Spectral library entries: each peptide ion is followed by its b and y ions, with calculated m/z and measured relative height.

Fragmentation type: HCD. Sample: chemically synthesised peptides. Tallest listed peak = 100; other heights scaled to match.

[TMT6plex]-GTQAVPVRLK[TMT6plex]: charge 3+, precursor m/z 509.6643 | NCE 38
> 287.192|8 (b1)
> 323.234|5 (y3 2+)
> 372.768|2 (y4 2+)
> 376.276|44 (y1)
> 388.239|10 (b2)
> 421.295|19 (y5 2+)
> 470.829|6 (y6 2+)
> 489.360|38 (y2)
> 506.347|10 (y7 2+)
> 516.298|50 (b3)
> 519.817|27 (b8 2+)
> 570.377|10 (y8 2+)
> 576.359|4 (b9 2+)
> 587.335|100 (b4)
> 620.901|10 (y9 2+)
> 645.461|3 (y3)
> 744.529|2 (y4)
> 841.582|18 (y5)
> 882.525|2 (b7)
> 940.651|3 (y6)
> 1011.688|2 (y7)

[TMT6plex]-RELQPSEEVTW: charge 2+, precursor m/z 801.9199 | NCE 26
> 205.097|20 (y1)
> 306.145|43 (y2)
> 386.271|3 (b1)
> 405.213|1 (y3)
> 427.258|1 (b5 2+)
> 470.774|4 (b6 2+)
> 515.314|3 (b2)
> 535.296|19 (b7 2+)
> 599.817|100 (b8 2+)
> 628.398|6 (b3)
> 649.351|78 (b9 2+)
> 699.875|78 (b10 2+)
> 756.457|37 (b4)
> 847.383|13 (y7)
> 940.541|3 (b6)
> 975.442|1 (y8)
> 1069.584|8 (b7)
> 1198.627|30 (b8)
> 1297.695|25 (b9)
> 1398.743|7 (b10)

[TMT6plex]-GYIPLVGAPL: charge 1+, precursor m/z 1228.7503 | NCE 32
> 229.155|8 (y2)
> 287.192|5 (b1)
> 450.255|54 (b2)
> 456.282|1 (y5)
> 563.339|100 (b3)
> 660.392|7 (b4)
> 666.419|9 (y7)
> 773.476|39 (b5)
> 872.544|30 (b6)
> 929.566|30 (b7)
> 1000.603|30 (b8)